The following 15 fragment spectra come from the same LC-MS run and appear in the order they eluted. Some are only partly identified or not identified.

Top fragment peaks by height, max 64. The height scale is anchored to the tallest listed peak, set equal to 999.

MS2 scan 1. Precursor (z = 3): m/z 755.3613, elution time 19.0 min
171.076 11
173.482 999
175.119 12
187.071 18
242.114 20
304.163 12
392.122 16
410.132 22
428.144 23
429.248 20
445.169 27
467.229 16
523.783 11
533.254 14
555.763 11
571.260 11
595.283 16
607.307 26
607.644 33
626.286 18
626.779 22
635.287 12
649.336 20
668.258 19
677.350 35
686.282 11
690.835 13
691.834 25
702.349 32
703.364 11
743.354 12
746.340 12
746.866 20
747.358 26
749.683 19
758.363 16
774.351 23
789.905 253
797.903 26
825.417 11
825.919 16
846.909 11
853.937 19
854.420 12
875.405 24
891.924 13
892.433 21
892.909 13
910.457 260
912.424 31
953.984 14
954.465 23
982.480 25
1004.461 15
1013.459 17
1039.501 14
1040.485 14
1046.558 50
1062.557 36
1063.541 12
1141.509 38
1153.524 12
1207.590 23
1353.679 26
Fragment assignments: 429.248 (y5) | 1046.558 (y12) | 523.783 (y12(2+)) | 1353.679 (y15 +P[Oxidation]GH) | 677.350 (y15(2+)) | 789.905 (y18(2+) +PGA) | 825.417 (y19(2+) +A) | 853.937 (y20(2+) +G) | 910.457 (y21(2+) +P[Oxidation]) | 953.984 (y22(2+) +S) | 982.480 (y23(2+) +G) | 1039.501 (y24(2+) +N) | 187.071 (b2 +GE) | 445.169 (b5 +NGS) | 686.282 (b8 +P[Oxidation]GA) | 428.144 (b5-17) | 668.258 (b8-18) | 749.683 (parent-17(3+)) | 242.114 (int(P[Oxidation]GA)) | 825.919 (y19(2+) M+1)
Peptide: GENGSP[Oxidation]GAPGAP[Oxidation]GHP[Oxidation]GPPGPVGPAGK
ID confidence: 20%
Could also be: GENGSP[Oxidation]GAPGAP[Oxidation]GHPGPP[Oxidation]GPVGPAGK (15%)
Observed mass: 2263.062 Da

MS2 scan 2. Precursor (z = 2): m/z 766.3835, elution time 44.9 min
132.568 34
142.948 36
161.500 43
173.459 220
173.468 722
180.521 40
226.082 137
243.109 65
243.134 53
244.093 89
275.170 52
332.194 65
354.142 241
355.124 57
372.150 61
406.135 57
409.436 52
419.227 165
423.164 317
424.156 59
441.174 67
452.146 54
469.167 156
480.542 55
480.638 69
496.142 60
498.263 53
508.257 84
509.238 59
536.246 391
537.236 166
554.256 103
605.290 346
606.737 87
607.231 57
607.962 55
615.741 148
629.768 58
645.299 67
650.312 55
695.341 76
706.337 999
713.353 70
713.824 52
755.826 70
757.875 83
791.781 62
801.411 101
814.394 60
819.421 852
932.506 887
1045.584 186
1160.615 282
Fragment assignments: -
Peptide: not identified
Observed mass: 1530.752 Da

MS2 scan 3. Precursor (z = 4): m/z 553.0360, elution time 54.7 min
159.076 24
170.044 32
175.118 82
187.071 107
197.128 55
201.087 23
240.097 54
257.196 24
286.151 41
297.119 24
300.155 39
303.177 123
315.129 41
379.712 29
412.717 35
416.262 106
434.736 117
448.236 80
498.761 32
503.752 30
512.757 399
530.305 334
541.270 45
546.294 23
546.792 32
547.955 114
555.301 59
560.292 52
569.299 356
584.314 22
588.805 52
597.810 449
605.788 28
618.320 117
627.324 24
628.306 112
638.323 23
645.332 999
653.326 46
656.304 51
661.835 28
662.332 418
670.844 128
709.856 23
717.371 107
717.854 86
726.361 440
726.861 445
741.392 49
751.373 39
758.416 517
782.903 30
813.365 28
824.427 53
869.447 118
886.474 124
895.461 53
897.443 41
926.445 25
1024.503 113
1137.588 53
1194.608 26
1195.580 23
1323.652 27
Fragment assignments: 175.118 (y1 +R) | 303.177 (y2 +Q) | 416.262 (y3 +L) | 530.305 (y4 +N) | 645.332 (y5 +D) | 758.416 (y6 +I) | 379.712 (y6(2+)) | 886.474 (y7 +Q) | 638.323 (b5) | 824.427 (b7 +SV) | 412.717 (b7(2+)) | 895.461 (b8 +A) | 448.236 (b8(2+)) | 1024.503 (b9 +E) | 512.757 (b9(2+)) | 1137.588 (b10 +L) | 569.299 (b10(2+)) | 1194.608 (b11 +G) | 597.810 (b11(2+)) | 1323.652 (b12 +E) | 662.332 (b12(2+)) | 726.361 (b13(2+) +Q) | 782.903 (b14(2+) +I) | 897.443 (b16(2+) +DN) | 286.151 (y2-17) | 627.324 (y5-18) | 628.306 (y5-17) | 741.392 (y6-17) | 869.447 (y7-17) | 434.736 (y7-18(2+)) | 584.314 (y10-18(2+)) | 503.752 (b9-18(2+)) | 560.292 (b10-18(2+)) | 588.805 (b11-18(2+)) | 653.326 (b12-18(2+)) | 717.854 (b13-17(2+)) | 159.076 (int(AD-28)) | 187.071 (int(AD)) | 201.087 (int(AE)) | 297.119 (int(GEQ-18)) | 300.155 (int(VAE)) | 315.129 (int(GEQ)) | 726.861 (b13(2+) M+1)
Peptide: KK[Carboxymethyl]HADSVAELGEQIDNLQR
ID confidence: 35%
Could also be: K[Carboxymethyl]KHADSVAELGEQIDNLQR (30%)
Observed mass: 2208.115 Da

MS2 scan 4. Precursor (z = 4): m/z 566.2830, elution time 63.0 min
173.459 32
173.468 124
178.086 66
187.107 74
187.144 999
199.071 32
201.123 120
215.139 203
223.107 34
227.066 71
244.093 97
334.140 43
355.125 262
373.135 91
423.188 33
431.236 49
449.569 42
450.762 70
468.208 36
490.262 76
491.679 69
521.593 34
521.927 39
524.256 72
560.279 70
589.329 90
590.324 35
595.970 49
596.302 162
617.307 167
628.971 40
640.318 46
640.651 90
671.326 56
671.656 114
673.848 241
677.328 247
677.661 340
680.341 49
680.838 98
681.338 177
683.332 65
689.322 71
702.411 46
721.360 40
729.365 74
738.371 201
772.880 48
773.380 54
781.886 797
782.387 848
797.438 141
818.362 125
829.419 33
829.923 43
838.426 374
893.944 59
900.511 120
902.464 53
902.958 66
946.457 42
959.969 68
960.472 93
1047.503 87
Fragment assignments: 431.236 (y3 +QQR) | 560.279 (y4 +E) | 689.322 (y5 +E) | 818.362 (y6 +E) | 946.457 (y7 +K) | 1047.503 (y8 +T) | 524.256 (y8(2+)) | 617.307 (y9(2+) +K[Carboxymethyl]) | 673.848 (y10(2+) +L) | 449.569 (y10(3+)) | 738.371 (y11(2+) +E) | 781.886 (y12(2+) +S) | 521.593 (y12(3+)) | 838.426 (y13(2+) +L) | 902.464 (y14(2+) +Q) | 959.969 (y15(2+) +D) | 640.318 (y15(3+)) | 683.332 (y16(3+) +E) | 215.139 (b2 +TL) | 729.365 (y11-18(2+)) | 772.880 (y12-18(2+)) | 773.380 (y12-17(2+)) | 829.419 (y13-18(2+)) | 829.923 (y13-17(2+)) | 893.944 (y14-17(2+)) | 187.144 (a2) | 201.123 (int(LS)) | 244.093 (int(DQ)) | 355.125 (int(EDQ-18)) | 373.135 (int(EDQ)) | 521.927 (y12(3+) M+1) | 640.651 (y15(3+) M+1) | 782.387 (y12(2+) M+1) | 902.958 (y14(2+) M+1) | 960.472 (y15(2+) M+1)
Peptide: TLEDQLSELK[Carboxymethyl]TKEEEQQR
ID confidence: 75%
Could also be: none
Observed mass: 2261.103 Da

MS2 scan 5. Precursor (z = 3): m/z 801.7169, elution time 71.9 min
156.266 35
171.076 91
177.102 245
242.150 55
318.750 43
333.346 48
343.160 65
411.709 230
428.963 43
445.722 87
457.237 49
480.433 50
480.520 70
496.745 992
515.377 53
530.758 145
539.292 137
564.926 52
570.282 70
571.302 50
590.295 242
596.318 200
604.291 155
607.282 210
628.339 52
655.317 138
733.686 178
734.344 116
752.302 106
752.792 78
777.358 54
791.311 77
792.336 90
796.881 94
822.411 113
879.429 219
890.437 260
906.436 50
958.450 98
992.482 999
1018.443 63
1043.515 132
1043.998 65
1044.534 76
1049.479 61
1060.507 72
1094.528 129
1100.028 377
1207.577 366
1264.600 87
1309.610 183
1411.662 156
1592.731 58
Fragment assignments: 539.292 (y5) | 596.318 (y6 +G) | 822.411 (y8 +PE) | 411.709 (y8(2+)) | 879.429 (y9 +G) | 992.482 (y10 +P[Oxidation]) | 496.745 (y10(2+)) | 570.282 (y11(2+) +F) | 1309.610 (y13 +P[Oxidation]G) | 655.317 (y13(2+)) | 796.881 (y16(2+) +P[Oxidation]GL) | 958.450 (y19(2+) +EGH) | 1043.515 (y21(2+) +GL) | 1100.028 (y22(2+) +P[Oxidation]) | 733.686 (y22(3+)) | 1094.528 (b11) | 1207.577 (b12 +P[Oxidation]) | 604.291 (b12(2+)) | 1264.600 (b13 +G) | 1411.662 (b14 +F) | 177.102 (a2) | 171.076 (int(P[Oxidation]G)) | 607.282 (int(P[Oxidation]GLEGH))
Peptide: GFP[Oxidation]GLEGHP[Oxidation]GLP[Oxidation]GFP[Oxidation]GPEGPP[Oxidation]GPR
ID confidence: 65%
Could also be: none
Observed mass: 2402.129 Da

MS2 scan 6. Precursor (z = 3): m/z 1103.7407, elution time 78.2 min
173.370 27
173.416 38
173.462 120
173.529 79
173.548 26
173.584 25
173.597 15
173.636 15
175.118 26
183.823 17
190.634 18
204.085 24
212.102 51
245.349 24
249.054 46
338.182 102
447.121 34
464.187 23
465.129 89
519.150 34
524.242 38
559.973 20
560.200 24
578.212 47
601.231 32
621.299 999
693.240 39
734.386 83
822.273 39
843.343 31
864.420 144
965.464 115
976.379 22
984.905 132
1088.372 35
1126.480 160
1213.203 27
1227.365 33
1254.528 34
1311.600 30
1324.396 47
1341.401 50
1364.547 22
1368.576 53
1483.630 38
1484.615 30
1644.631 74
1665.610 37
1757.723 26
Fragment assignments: -
Peptide: unidentified
Observed mass: 3308.200 Da

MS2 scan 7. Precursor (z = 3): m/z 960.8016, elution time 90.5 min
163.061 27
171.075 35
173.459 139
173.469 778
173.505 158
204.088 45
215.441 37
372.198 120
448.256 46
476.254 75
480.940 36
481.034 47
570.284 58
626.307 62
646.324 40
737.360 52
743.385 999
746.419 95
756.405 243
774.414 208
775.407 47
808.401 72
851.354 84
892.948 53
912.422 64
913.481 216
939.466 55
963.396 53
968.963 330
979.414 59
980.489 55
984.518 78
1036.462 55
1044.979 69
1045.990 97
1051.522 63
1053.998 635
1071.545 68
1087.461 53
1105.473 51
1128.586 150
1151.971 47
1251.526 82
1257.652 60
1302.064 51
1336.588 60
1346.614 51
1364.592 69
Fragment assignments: 646.324 (y6) | 743.385 (y7 +P) | 372.198 (y7(2+)) | 913.481 (y9 +GI) | 984.518 (y10 +A) | 1071.545 (y11 +S) | 1128.586 (y12 +G) | 912.422 (y19(2+)) | 968.963 (y20(2+) +P[Oxidation]) | 1053.998 (y22(2+) +P[Oxidation]G) | 476.254 (b5) | 774.414 (b8 +QGL) | 1044.979 (y22-18(2+)) | 756.405 (b8-18) | 448.256 (a5) | 746.419 (a8) | 171.075 (int(P[Oxidation]G))
Peptide: GFTGLQGLP[Oxidation]GP[Oxidation]P[Oxidation]GPNGEQGSAGIPGPFGP[Oxidation]R
ID confidence: 15%
Could also be: GFTGLQGLP[Oxidation]GP[Oxidation]P[Oxidation]GPNGEQGSAGIP[Oxidation]GPFGPR (5%); GFTGLQGLP[Oxidation]GPP[Oxidation]GP[Oxidation]NGEQGSAGIPGPFGP[Oxidation]R (5%)
Observed mass: 2879.383 Da

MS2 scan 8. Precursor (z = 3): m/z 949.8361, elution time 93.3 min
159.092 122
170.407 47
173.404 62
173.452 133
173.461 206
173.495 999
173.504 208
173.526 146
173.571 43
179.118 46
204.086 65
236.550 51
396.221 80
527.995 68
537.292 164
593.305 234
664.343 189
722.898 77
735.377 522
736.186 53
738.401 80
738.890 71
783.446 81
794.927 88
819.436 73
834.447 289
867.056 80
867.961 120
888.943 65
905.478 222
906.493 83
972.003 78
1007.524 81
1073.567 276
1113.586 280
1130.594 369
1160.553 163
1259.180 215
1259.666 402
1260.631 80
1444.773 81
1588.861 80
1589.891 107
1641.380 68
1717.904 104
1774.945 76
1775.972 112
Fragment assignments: 593.305 (y5) | 664.343 (y6 +A) | 735.377 (y7 +A) | 834.447 (y8 +V) | 905.478 (y9 +A) | 1073.567 (y11 +PA) | 537.292 (y11(2+)) | 1130.594 (y12 +G) | 819.436 (y17(2+)) | 867.961 (y18(2+) +P) | 1259.180 (y25(2+)) | 1113.586 (b10) | 738.401 (b14(2+)) | 1588.861 (b15 +I) | 794.927 (b15(2+)) | 1717.904 (b16 +E) | 1774.945 (b17 +G) | 972.003 (b19(2+) +PA) | 1007.524 (b20(2+) +A) | 159.092 (immonium W)
Peptide: SGWPGYVRPLPPPAIEGPAAVAAPAYSR
ID confidence: 90%
Could also be: none
Mods: none; Chemical formula: C133H199N35O35; Error: -0.1 ppm; Cleavages seen: 12 of 27; Observed mass: 2846.486 Da

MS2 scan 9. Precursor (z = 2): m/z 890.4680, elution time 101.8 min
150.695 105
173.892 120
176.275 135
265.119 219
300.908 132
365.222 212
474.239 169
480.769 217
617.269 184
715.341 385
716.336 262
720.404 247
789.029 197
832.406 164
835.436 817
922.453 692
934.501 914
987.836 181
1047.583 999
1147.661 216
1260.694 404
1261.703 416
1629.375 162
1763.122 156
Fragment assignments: 365.222 (y3 +AFK) | 720.404 (y7) | 835.436 (y8 +N[Deamidated]) | 934.501 (y9 +V) | 1047.583 (y10 +L) | 1260.694 (y12 +NV) | 715.341 (b7-18) | 265.119 (a2) | 1261.703 (y12 M+1)
Peptide: EYGGLNVLVN[Deamidated]NAGIAFK
ID confidence: 85%
Could also be: none
Mods: deamidation on N10; Chemical formula: C81H126N20O25; Error: +0.6 ppm; Cleavages seen: 6 of 16; Observed mass: 1778.921 Da

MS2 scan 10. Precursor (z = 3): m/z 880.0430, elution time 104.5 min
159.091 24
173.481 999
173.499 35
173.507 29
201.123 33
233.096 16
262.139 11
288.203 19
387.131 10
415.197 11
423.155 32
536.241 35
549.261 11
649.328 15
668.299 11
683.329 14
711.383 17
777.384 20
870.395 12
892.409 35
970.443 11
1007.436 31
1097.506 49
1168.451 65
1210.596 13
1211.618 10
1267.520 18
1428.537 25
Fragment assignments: 262.139 (y2 +DK) | 423.155 (y3 +C[Carboxymethyl]) | 536.241 (y4 +L) | 649.328 (y5 +I) | 777.384 (y7 +GA) | 892.409 (y8 +N[Deamidated]) | 1007.436 (y9 +D) | 1168.451 (y10 +C[Carboxymethyl]) | 1267.520 (y11 +V) | 1428.537 (y12 +C[Carboxymethyl]) | 415.197 (b3 +DIW) | 711.383 (b6 +KPA) | 1097.506 (b9 +PC[Carboxymethyl]Q) | 549.261 (b9(2+)) | 1210.596 (b10 +I) | 201.123 (a2) | 387.131 (int(PC[Carboxymethyl]Q)) | 159.091 (immonium W)
Peptide: DIWKPAPC[Carboxymethyl]QIC[Carboxymethyl]VC[Carboxymethyl]DN[Deamidated]GAILC[Carboxymethyl]DK
ID confidence: 99%
Could also be: none
Mods: carboxymethylation on C8, carboxymethylation on C11, carboxymethylation on C13, deamidation on N15 and carboxymethylation on C20; Chemical formula: C111H172N26O40S4; Error: -1.3 ppm; Cleavages seen: 13 of 21; Observed mass: 2637.107 Da

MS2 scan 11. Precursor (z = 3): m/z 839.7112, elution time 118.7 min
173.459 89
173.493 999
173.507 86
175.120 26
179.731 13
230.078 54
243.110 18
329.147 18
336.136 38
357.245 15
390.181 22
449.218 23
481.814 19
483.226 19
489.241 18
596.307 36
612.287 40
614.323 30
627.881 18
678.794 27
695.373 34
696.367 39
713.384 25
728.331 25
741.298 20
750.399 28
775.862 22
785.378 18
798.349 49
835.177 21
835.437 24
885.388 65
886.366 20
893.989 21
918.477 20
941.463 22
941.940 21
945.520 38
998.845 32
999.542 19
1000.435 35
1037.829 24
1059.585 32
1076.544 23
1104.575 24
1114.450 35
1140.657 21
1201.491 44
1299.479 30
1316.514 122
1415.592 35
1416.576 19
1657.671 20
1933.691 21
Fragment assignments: 175.120 (y1 +R) | 336.136 (y2 +C[Carboxymethyl]) | 449.218 (y3 +I) | 612.287 (y4 +Y) | 798.349 (y6 +GE) | 885.388 (y7 +S) | 1114.450 (y9 +ND) | 1201.491 (y10 +S) | 1316.514 (y11 +D) | 1415.592 (y12 +V) | 1657.671 (y14 +NQ) | 230.078 (b2 +NN[Deamidated]) | 329.147 (b3 +V) | 614.323 (b6 +ATL) | 713.384 (b7 +V) | 1299.479 (y11-17) | 1000.435 (y17-17(2+)) | 483.226 (b5-18) | 596.307 (b6-18) | 695.373 (b7-18) | 696.367 (b7-17) | 390.181 (int(FNQ))
Peptide: NN[Deamidated]VATLVFNQVDSNDSGEYIC[Carboxymethyl]R
ID confidence: 55%
Could also be: N[Deamidated]NVATLVFNQVDSNDSGEYIC[Carboxymethyl]R (45%)
Observed mass: 2516.112 Da

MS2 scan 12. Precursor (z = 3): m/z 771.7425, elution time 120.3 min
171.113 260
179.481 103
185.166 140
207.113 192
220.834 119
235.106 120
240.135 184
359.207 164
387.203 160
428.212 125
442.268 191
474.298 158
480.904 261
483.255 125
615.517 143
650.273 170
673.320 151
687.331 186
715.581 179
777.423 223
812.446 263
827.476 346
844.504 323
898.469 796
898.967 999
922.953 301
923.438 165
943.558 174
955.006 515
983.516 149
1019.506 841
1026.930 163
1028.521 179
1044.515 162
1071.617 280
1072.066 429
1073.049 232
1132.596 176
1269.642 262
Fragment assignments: 1019.506 (y9) | 1132.596 (y10 +L) | 1269.642 (y11 +H) | 812.446 (y15(2+)) | 898.469 (y17(2+) +GN[Deamidated]) | 955.006 (y18(2+) +I) | 1028.521 (y19(2+) +F) | 1072.066 (y20(2+) +S) | 171.113 (b2 +AV) | 240.135 (b3-18) | 387.203 (b4-18) | 673.320 (b7-17) | 898.967 (y17(2+) M+1)
Peptide: AVSFIGN[Deamidated]GVVVHLPGLFEEAEK
ID confidence: 85%
Could also be: none
Mods: deamidation on N7; Chemical formula: C107H165N25O32; Error: +0.2 ppm; Cleavages seen: 8 of 21; Observed mass: 2312.206 Da

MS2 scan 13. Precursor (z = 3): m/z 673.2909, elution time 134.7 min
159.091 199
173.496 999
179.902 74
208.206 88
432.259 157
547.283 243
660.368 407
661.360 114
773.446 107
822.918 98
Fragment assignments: 432.259 (y4) | 547.283 (y5 +D) | 660.368 (y6 +L) | 773.446 (y7 +L) | 159.091 (immonium W)
Peptide: N[Deamidated]GFDQC[Carboxymethyl]DYGWLLDASVR
ID confidence: 85%
Could also be: none
Mods: deamidation on N1 and carboxymethylation on C6; Chemical formula: C88H124N22O31S; Error: -0.7 ppm; Cleavages seen: 4 of 16; Observed mass: 2016.851 Da

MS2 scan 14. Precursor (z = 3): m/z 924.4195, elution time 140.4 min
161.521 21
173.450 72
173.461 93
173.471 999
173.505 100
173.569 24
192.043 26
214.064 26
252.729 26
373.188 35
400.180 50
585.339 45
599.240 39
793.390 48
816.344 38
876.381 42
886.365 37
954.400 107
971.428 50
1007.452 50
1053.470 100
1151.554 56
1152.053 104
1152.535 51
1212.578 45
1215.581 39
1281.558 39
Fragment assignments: 793.390 (y7) | 954.400 (y8 +C[Carboxymethyl]) | 1053.470 (y9 +V) | 1281.558 (y11 +DI) | 599.240 (b7) | 971.428 (b10 +PFQ) | 1212.578 (b12 +LQ)
Peptide: GPN[Deamidated]GNSAPFQLQMFDIVC[Carboxymethyl]STSWANK
ID confidence: 65%
Could also be: GPNGN[Deamidated]SAPFQLQMFDIVC[Carboxymethyl]STSWANK (15%)
Observed mass: 2770.237 Da

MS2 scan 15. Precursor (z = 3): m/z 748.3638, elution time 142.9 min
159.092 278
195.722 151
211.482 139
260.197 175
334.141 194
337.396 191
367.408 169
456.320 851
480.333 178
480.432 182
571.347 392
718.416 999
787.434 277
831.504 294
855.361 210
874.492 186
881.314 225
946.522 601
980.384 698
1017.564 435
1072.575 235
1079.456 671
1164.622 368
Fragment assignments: 260.197 (y2 +IK) | 456.320 (y4 +PV) | 571.347 (y5 +D) | 718.416 (y6 +F) | 831.504 (y7 +L) | 946.522 (y8 +D) | 1017.564 (y9 +A) | 1164.622 (y10 +F) | 980.384 (b9) | 1079.456 (b10 +V) | 334.141 (int(FAD))
Peptide: VAGDEESYEVFADLFDPVIK
ID confidence: 90%
Could also be: none
Mods: none; Chemical formula: C103H151N21O35; Error: +0.6 ppm; Cleavages seen: 9 of 19; Observed mass: 2242.070 Da

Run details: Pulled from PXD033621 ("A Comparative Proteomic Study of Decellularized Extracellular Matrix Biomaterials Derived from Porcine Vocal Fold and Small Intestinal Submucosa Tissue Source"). Sample source (organism): Sus scrofa. Recorded for this sample: material: vocal fold; treatment: decellularized. The peptides come from proteins digested with trypsin. Instrument of acquisition: Orbitrap Fusion.